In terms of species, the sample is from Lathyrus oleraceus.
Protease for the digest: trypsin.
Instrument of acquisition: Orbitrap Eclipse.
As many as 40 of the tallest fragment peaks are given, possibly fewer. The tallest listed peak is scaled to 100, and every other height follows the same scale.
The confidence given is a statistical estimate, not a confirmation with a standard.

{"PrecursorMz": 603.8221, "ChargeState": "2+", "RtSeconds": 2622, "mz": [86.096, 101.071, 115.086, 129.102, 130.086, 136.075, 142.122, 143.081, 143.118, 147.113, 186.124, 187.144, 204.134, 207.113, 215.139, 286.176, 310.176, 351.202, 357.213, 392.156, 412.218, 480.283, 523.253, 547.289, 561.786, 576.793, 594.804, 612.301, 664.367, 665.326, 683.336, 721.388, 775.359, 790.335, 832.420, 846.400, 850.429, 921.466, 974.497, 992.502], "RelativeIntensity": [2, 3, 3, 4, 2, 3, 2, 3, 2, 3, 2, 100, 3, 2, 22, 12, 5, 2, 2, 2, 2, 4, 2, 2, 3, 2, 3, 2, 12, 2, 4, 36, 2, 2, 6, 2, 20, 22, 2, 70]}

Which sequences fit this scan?
TIAAEGPSGLYK
Conf.: very strong
Alternatives: none found

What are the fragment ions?
147.113,y1
310.176,y2
480.283,y4
664.367,y6
721.388,y7
850.429,y8
921.466,y9
992.502,y10
215.139,b2
286.176,b3
357.213,b4
129.102,y1-H2O
130.086,y1-NH3
832.420,y8-H2O
974.497,y10-H2O
187.144,a2
115.086,internal AA-CO
143.081,internal AA
86.096,imm L/I
136.075,imm Y